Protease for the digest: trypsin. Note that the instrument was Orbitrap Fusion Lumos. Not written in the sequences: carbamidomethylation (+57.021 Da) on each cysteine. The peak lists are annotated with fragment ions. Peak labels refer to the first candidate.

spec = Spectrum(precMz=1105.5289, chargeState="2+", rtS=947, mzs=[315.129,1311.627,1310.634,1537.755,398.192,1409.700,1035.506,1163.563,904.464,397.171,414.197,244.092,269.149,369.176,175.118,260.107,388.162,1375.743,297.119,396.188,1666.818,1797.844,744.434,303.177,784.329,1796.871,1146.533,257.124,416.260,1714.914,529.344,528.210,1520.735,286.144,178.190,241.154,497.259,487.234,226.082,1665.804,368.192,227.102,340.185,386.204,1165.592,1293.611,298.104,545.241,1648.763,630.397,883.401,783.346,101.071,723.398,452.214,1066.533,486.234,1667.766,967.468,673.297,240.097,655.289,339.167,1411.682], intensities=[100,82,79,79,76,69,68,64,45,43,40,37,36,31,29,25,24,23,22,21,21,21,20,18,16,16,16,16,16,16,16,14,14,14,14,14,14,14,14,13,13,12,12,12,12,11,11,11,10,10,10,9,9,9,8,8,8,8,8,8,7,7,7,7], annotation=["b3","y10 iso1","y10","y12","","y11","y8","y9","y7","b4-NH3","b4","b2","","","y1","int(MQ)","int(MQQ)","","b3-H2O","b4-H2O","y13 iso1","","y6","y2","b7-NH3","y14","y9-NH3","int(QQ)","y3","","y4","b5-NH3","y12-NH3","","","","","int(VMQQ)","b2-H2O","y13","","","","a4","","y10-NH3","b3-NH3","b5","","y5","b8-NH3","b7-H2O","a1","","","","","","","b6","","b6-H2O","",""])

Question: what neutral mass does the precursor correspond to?
Evaluating 2 × (m/z − 1.00728) gives 2209.043 Da.

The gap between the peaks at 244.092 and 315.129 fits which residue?
Difference 71.037, in line with alanine (A) (residue mass 71.037).

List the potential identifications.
{"QDAVMQQVFQMCNTLLQR": "99%"}

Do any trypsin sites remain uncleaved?
Count: 0.

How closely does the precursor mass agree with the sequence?
m/z (calc) = 1105.5294; error = -0.4 ppm.

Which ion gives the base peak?
At m/z 315.129 the ion is b3, which denotes the first 3 residues (QDA), charge 1+.